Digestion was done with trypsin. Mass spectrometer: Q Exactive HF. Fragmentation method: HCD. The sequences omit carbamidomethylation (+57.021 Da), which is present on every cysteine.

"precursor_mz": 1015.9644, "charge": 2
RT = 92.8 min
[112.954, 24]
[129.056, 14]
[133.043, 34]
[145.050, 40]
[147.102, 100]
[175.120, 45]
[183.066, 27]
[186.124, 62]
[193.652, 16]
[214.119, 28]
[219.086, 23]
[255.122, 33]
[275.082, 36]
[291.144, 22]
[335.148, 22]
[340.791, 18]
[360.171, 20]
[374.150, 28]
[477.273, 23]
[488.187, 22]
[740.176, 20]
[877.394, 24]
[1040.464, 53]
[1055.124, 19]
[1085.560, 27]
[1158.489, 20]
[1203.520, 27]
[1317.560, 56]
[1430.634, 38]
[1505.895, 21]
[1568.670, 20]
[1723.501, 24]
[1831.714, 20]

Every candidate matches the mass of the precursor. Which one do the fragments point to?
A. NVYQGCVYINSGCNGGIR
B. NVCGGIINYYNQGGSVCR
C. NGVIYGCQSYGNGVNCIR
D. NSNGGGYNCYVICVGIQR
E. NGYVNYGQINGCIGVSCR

Candidate B: NVCGGIINYYNQGGSVCR. b and y ion matches: 2 for A, 10 for B, 1 for C, 1 for D and 2 for E.

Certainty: very strong
Peaks accounted for: a(2) 186.12; y(11) 1317.56; y(9) 1040.46; y(1) 175.12; y(12) 1430.63; internal CGG 275.08; C(cam) immonium 133.04; b(3) 374.15; b(2) 214.12; y(10) 1203.52; y(8) 877.39; y(2) 335.15; b(5) 488.19